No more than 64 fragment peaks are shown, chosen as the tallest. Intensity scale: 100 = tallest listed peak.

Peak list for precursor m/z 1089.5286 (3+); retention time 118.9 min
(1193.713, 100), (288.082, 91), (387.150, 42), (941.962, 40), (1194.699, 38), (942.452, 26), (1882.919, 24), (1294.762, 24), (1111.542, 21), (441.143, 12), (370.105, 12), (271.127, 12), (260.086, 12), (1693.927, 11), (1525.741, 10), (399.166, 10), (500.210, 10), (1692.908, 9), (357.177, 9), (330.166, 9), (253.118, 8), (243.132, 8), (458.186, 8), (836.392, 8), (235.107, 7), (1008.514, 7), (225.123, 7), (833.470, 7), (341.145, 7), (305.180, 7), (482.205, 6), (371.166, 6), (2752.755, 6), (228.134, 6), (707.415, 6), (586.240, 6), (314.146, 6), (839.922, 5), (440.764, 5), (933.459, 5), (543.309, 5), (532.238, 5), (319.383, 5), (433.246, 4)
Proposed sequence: (cam)-DDVAQTDLLQIDPNFGSKEDFDSLLQSAK 0.40; or anything else 0.60
What each peak is:
260.086	a2+
288.082	b2+
305.180	y3+
330.166	int TDL
357.177	int QID
387.150	b3+
433.246	y4+
458.186	b4+
586.240	b5+
933.459	y17-NH3++
941.962	y17++
1111.542	y20-NH3++
1882.919	y17+

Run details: The specimen is from Homo sapiens. Digested with trypsin. Note that the data were acquired on Q Exactive with HCD fragmentation.